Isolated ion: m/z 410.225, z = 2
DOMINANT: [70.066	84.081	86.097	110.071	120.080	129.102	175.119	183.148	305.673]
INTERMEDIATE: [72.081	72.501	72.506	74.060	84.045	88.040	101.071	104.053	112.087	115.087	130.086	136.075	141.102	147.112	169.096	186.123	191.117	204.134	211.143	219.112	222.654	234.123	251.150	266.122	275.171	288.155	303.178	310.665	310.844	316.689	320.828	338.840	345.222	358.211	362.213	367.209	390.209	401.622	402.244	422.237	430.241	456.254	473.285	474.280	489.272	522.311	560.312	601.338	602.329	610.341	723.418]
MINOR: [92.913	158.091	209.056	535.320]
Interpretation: FAAQVQR
Posterior probability: 90%
Mods: none
Share of listed intensity explained: 21%
Backbone bonds with an ion: 4 of 6
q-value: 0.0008
Source protein: Lipid A export ATP-binding/permease protein MsbA (msbA, A0A0K2GHZ7)
Position in protein: 204-210
Precursor neutral mass: 818.435 Da
Order taken from the database: F1-A2, A3-Q4
Peaks accounted for:
y1: 175.12
y2: 303.18
y3: 402.24
y5: 601.34
b2: 219.11
y1-NH3: 158.09
a2: 191.12
immonium V: 72.08
immonium Q-NH3: 84.05
immonium Q: 101.07
immonium R-NH3: 112.09
immonium F: 120.08

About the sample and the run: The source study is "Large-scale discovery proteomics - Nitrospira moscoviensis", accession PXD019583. The sample derives from Nitrospira moscoviensis. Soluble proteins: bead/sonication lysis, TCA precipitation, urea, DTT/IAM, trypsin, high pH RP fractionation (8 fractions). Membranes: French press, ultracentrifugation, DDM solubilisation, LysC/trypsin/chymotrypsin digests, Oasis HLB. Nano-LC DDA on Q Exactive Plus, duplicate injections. Proteolysis was carried out with trypsin.